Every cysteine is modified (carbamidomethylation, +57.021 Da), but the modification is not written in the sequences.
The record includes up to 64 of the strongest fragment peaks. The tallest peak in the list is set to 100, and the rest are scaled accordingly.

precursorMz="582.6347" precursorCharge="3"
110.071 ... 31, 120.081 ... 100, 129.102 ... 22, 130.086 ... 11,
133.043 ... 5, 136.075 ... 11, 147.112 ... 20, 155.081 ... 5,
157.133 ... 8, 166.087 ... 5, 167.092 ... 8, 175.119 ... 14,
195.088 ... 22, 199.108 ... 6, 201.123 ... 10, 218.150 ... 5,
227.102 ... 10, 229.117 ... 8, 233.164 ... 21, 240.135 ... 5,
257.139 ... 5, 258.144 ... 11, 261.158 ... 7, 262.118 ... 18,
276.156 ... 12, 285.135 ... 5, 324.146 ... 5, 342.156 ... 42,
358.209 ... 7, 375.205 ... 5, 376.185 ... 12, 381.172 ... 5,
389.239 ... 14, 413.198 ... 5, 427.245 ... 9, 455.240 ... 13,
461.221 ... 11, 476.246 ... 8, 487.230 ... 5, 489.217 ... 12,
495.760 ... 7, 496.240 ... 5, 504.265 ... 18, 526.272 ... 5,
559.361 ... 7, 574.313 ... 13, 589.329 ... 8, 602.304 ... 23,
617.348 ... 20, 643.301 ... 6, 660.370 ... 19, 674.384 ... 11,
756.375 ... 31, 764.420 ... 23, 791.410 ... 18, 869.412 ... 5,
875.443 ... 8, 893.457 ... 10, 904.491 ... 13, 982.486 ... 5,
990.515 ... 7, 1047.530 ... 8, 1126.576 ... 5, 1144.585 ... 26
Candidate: LFGHFPGPEFLDIEK - 0.99
Mass error: -0.1 ppm
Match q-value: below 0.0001
From protein: Rho GTPase-activating protein 12 (Arhgap12, Q8C0D4)
Location: 174-188
Fragment matches: 110.071 imm H | 120.081 imm F | 129.102 y1-18 | 130.086 y1-17 | 147.112 y1 | 155.081 internal-PG | 167.092 internal-GH-28 | 195.088 internal-GH | 199.108 internal-PE-28 | 201.123 internal-LD-28 | 227.102 internal-PE | 229.117 internal-LD | 233.164 a2 | 257.139 internal-HF-28 | 258.144 y2-18 | 261.158 b2 | 276.156 y2 | 285.135 internal-HF | 342.156 internal-FGH | 376.185 internal-FLD | 389.239 y3 | 427.245 a4 | 455.240 b4 | 487.230 y4-17 | 495.760 y8^2 | 504.265 y4 | 574.313 a5 | 602.304 b5 | 617.348 y5 | 756.375 b7 | 764.420 y6 | 875.443 y7-18 | 893.457 y7 | 982.486 b9 | 990.515 y8 | 1047.530 y9 | 1126.576 y10-18 | 1144.585 y10

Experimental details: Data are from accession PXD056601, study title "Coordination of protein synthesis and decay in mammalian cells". The sample was prepared from Mus musculus. The digestion used trypsin. Fragmentation was carried out by HCD, with Orbitrap Exploris 480 as the instrument.